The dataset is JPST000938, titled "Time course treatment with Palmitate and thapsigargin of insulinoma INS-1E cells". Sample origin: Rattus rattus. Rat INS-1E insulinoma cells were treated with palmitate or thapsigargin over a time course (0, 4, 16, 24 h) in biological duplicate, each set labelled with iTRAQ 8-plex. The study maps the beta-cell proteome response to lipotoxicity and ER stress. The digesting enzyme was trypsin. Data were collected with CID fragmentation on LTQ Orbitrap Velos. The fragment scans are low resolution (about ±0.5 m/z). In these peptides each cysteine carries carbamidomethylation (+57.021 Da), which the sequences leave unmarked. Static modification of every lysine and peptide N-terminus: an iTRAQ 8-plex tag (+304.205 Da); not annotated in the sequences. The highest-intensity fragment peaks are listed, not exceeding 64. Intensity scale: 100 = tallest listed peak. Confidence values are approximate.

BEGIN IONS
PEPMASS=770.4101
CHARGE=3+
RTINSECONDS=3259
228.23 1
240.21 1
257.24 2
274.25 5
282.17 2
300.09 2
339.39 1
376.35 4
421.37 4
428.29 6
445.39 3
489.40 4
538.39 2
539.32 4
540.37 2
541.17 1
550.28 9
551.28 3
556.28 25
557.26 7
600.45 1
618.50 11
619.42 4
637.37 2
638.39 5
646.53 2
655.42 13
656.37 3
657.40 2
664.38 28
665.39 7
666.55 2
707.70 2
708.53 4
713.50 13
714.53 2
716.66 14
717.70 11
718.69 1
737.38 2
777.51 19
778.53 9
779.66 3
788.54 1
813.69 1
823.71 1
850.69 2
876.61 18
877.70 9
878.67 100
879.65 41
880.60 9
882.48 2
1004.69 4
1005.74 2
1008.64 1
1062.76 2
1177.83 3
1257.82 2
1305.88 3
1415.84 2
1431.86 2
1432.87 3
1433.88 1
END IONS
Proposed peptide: ALEFIPSDQQVINEM[+15.9949]VR
Chance of being right: 0.99
Competing matches: none found
Formula: C94[13C]7H165N26[15N]O32S | Theoretical neutral mass: 2308.2040 Da | Matched intensity: 68% | Bonds covered: 13 of 16 | Observed mass: 2308.208 Da | Order taken from the database: F4-I5, P6-S7, V16-R17
Peak annotations: 274.25 y2; 421.37 y3; 550.28 y4; 664.38 y5; 777.51 y6; 876.61 y7; 1004.69 y8; 1431.86 y12; 716.66 y12++; 376.35 b1; 489.40 b2; 618.50 b3; 878.67 b5; 1062.76 b7; 1177.83 b8; 1305.88 b9; 1433.88 b10; 646.53 y5-H2O; 708.53 b10-H2O++; 551.28 y4 isotope; 619.42 b3 isotope; 665.39 y5 isotope; 778.53 y6 isotope; 877.70 y7 isotope; 879.65 b5 isotope; 1005.74 y8 isotope